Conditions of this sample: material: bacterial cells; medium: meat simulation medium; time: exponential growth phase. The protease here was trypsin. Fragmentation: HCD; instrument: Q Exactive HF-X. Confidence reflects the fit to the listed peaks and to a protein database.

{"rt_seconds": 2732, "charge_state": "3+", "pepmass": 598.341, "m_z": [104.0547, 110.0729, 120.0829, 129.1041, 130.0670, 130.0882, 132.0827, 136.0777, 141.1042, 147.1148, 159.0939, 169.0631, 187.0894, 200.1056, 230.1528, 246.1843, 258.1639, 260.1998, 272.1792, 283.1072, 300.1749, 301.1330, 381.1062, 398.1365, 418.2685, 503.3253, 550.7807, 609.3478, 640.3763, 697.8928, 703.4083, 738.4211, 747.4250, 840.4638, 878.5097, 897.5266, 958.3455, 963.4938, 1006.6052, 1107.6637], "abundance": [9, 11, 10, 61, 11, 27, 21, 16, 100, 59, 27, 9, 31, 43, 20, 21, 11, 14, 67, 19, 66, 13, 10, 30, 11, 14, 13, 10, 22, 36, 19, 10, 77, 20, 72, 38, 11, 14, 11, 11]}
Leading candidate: LWVDTATKPTYVTAVK
Confidence: 0.99
Modified residues: none | Calculated monoisotopic mass: 1791.9771 Da | Cleavages seen: 10 of 15 | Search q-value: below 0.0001 | Precursor neutral mass: 1792.001 Da | Stretches of unproven order: T5-A6, P9-V12, T13-A14
Marked peaks: 747.43 y14^2+, 878.51 y8, 272.18 a2, 300.17 b2, 129.10 y1-H2O, 147.11 y1, 697.89 y13^2+, 130.09 y1-NH3, 159.09 imm(W), 640.38 y12^2+, 246.18 y2, 230.15 internal-TK, 840.46 y15^2+, 136.08 imm(Y), 1107.66 y10, 1006.61 y9, 418.27 y4, 738.42 y14-H2O^2+